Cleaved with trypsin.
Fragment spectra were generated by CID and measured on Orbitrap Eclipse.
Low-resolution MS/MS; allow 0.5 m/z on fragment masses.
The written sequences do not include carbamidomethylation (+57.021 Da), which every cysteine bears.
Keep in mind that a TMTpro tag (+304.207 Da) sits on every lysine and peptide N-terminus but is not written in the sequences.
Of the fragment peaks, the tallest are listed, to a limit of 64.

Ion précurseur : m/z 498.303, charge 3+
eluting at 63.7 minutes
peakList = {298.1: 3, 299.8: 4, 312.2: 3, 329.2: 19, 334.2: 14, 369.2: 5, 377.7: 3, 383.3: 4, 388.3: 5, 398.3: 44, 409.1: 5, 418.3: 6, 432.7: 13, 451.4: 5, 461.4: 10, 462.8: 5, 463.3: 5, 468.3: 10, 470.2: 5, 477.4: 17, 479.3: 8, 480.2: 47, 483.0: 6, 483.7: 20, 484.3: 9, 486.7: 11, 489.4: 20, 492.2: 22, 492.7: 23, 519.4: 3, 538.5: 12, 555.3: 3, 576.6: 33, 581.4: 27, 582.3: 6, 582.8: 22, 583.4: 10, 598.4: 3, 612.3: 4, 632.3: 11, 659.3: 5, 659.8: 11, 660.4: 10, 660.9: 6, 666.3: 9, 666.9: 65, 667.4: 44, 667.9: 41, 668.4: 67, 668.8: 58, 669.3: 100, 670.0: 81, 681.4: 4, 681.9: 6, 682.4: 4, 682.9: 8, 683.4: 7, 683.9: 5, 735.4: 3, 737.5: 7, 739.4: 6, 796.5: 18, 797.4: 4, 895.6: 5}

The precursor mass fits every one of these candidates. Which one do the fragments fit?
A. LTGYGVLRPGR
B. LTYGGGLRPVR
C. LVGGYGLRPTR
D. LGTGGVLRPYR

Selected: A, LTGYGVLRPGR.

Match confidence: very high
Interpreted peaks: [(576.6, "b3"), (581.4, "y5-NH3"), (492.7, "precursor-H2O+++"), (582.8, "b8++"), (329.2, "y3"), (796.5, "b5"), (538.5, "y10++"), (659.8, "b10++"), (468.3, "y4-NH3"), (739.4, "b4"), (418.3, "b1"), (582.3, "y5-NH3 iso1"), (895.6, "b6"), (299.8, "y5++"), (797.4, "b5 iso1"), (598.4, "y5"), (519.4, "b2"), (312.2, "y3-NH3")]